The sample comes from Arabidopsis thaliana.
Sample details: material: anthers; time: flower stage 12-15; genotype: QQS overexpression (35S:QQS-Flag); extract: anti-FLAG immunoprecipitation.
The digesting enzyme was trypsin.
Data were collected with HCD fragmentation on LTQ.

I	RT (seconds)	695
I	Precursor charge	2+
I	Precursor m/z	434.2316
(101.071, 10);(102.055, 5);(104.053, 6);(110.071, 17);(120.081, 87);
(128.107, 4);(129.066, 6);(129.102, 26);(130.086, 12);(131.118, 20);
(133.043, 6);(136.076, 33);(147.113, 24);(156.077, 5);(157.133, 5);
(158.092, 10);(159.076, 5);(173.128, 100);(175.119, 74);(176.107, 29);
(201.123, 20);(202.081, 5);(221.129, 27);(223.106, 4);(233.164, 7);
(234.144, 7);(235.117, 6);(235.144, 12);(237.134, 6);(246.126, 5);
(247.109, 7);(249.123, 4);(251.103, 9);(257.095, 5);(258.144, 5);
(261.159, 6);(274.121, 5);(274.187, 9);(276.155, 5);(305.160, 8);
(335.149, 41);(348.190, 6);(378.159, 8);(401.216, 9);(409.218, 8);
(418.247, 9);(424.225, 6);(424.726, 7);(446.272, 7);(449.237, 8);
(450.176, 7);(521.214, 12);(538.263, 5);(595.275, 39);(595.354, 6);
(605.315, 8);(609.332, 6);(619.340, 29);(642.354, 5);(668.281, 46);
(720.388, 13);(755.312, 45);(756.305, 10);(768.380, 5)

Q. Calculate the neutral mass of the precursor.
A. 866.449 Da, from (m/z − 1.00728) × 2.

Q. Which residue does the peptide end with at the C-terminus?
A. K, that is, lysine.

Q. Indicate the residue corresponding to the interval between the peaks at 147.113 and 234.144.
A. Taking the difference yields 87.031, in agreement with serine (S), residue mass 87.032.

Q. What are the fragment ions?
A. 147.113: y1, 234.144: y2, 348.190: y3, 449.237: y4, 619.340: y6, 720.388: y7, 249.123: b2, 129.102: y1-H2O, 130.086: y1-NH3, 401.216: b4-H2O, 221.129: a2, 120.081: immonium F

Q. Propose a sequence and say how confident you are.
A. FTGLTNSK 99%

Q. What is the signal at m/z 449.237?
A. m/z 449.237 represents y4, namely the last 4 residues (TNSK), charge 1+.

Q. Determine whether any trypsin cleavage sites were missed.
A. None present.

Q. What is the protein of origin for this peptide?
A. Exopolygalacturonase clone GBGA483 (At3g07850, P49063), residues 194 to 201; it is shared, with other genes numbering 7.

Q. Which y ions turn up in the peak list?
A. y1, y2, y3, y4, y6 and y7.